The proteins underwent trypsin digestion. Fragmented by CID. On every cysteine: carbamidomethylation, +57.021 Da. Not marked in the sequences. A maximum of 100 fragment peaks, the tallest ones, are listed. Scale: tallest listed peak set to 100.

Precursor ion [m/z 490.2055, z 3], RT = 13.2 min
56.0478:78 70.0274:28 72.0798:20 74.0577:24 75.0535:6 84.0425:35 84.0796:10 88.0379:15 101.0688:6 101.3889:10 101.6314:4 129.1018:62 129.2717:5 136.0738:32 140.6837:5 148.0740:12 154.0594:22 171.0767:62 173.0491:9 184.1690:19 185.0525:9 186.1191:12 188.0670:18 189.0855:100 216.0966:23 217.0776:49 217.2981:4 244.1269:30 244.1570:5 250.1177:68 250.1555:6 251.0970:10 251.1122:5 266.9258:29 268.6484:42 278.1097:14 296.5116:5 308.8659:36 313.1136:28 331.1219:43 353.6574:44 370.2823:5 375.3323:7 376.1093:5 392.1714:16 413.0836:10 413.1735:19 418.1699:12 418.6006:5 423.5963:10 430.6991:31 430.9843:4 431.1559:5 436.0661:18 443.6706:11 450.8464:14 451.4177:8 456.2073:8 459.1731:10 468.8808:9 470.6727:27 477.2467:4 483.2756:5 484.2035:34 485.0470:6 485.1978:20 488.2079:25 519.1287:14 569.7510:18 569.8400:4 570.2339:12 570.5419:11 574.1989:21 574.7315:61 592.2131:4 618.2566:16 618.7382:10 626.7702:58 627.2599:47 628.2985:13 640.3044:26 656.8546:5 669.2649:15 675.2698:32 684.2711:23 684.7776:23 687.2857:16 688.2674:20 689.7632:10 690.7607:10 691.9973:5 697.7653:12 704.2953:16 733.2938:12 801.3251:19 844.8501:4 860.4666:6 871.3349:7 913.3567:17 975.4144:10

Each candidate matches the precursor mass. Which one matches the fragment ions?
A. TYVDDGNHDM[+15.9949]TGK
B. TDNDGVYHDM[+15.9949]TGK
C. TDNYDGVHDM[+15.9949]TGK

C, peptide TDNYDGVHDM[+15.9949]TGK.

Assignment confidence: 99%
Annotation:
ion	m/z
immonium V	72.0798
immonium K-NH3	84.0796
immonium D	88.0379
y(1)-H2O	129.1018
immonium Y	136.0738
a(2)	189.0855
b(2)	217.0776
b(3)-H2O	313.1136
b(3)	331.1219
y(8)^2+	430.6991
y(9)-CH4SO^2+	456.2073
prec-H2O^3+	484.2035
y(9)^2+	488.2079
y(10)^2+	569.7510
b(10)-NH3^2+	574.1989
y(11)-NH3^2+	618.2566
y(11)^2+	626.7702
y(12)-H2O^2+	675.2698
y(12)^2+	684.2711
y(12)^2+ isotope	684.7776
y(6)-NH3	687.2857
y(6)	704.2953
y(9)	975.4144